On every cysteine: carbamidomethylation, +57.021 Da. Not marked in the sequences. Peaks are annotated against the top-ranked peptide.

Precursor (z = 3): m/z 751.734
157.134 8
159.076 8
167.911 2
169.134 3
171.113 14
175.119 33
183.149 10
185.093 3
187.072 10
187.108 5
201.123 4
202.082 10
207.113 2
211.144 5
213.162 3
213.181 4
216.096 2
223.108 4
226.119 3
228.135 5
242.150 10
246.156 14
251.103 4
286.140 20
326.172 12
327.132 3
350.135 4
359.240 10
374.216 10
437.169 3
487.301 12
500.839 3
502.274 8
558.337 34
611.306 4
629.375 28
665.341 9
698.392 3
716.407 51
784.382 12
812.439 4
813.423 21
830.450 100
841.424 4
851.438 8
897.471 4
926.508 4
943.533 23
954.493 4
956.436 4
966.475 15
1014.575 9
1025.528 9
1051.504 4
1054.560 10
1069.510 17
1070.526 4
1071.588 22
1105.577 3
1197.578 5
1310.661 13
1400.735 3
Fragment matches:
175.119 y1 +R
246.156 y2 +A
359.240 y3 +L
487.301 y4 +Q
558.337 y5 +A
629.375 y6 +A
716.407 y7 +S
830.450 y8 +N
943.533 y9 +I
1014.575 y10 +A
1071.588 y11 +G
171.113 b2 +LG
286.140 b3 +D
611.306 b6 +PLD
954.493 b9 +KNT
1069.510 b10 +D
1310.661 b13 +IGA
698.392 y7-H2O
812.439 y8-H2O
813.423 y8-NH3
926.508 y9-NH3
1054.560 y11-NH3
1051.504 b10-H2O
159.076 internal SA
183.149 internal PL-CO
202.082 internal NS
211.144 internal PL
216.096 internal NT
228.135 internal IN
242.150 internal QL
326.172 internal DPL
Candidate: LGDPLDKNTDIGAINSAAQLAR [high, 99%]
Modified residues: none | Elemental formula: C95H161N29O34 | Calculated monoisotopic mass: 2252.1761 Da | Matched intensity: 76% | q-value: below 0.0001 | Neutral mass: 2252.180 Da | Order not shown by the fragments: L1-G2, P4-D6, K7-T9

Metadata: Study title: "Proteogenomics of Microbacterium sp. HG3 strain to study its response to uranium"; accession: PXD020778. This sample is of Microbacterium sp. origin. Digestion of the proteins employed trypsin. Instrument: Q Exactive HF.